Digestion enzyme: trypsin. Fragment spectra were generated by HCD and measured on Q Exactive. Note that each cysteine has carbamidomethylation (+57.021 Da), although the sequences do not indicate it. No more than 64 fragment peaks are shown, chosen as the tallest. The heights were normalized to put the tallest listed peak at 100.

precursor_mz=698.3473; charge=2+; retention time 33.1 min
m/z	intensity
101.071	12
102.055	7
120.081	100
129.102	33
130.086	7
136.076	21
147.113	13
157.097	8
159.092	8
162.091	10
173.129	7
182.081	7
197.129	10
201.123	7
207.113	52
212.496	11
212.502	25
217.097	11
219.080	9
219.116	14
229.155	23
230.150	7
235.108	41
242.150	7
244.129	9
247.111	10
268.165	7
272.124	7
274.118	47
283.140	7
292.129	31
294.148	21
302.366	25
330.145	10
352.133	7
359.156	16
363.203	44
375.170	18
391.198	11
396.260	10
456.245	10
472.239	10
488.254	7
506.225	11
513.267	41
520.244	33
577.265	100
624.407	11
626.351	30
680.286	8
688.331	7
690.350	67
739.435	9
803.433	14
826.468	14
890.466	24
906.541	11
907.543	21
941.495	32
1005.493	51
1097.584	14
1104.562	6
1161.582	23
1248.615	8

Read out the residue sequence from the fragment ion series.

Converting the precursor at m/z 698.3473 (2+) to neutral mass gives 1394.680 Da.

For the y series, read from the C-terminus and start from water plus a proton (19.018):
y1 147.113: +128.095 = K
y2 294.148: +147.035 = M(+15.99)
y4 520.244: +226.096 = perhaps E + P (order unknown)
y5 577.265: +57.021 = G
y6 690.350: +113.085 = L/I
y7 803.433: +113.083 = L/I
y8 890.466: +87.033 = S
y9 1005.493: +115.027 = D
y10 1104.562: +99.069 = V
y11 1161.582: +57.020 = G
y12 1248.615: +87.033 = S
Gap from the last y ion to MH+: 147.07 = F

b series read N-terminus first; origin at a proton (1.007):
b2 235.108: +234.101 = perhaps A + Y, or F + S, or H + P (order unknown)
b3 292.129: +57.021 = G
b4 391.198: +99.069 = V
b5 506.225: +115.027 = D

What the steps support is FSGVDSLLG[226.096]M[Oxidation]K; they leave the rest open. I and L are not distinguished.

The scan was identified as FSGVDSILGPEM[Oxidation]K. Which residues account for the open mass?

PE accounts for the 226.096 gap (calc. 226.095).
Its calculated mass is 1394.675 Da, and the precursor gives 1394.680.

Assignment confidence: 0.99
Peaks accounted for: Imm-E 102.06; Imm-F 120.08; y1-H2O 129.10; y1-NH3 130.09; y1 147.11; internal-GV 157.10; internal-SI-CO 173.13; internal-SI 201.12; a2 207.11; b2-H2O 217.10; y2-CH4SO 230.15; b2 235.11; internal-SGV 244.13; internal-LGP 268.17; internal-GVD 272.12; b3-H2O 274.12; b3 292.13; y2 294.15; internal-SGVD 359.16; a4 363.20; b4 391.20; y4-CH4SO 456.25; b5 506.23; y5-CH4SO 513.27; y4 520.24; y5 577.27; y6-CH4SO 626.35; b7-H2O 688.33; y6 690.35; y7-CH4SO 739.44; y7 803.43; y8-CH4SO 826.47; y8 890.47; y9-CH4SO 941.50; y9 1005.49; y11-CH4SO 1097.58; y10 1104.56; y11 1161.58; y12 1248.62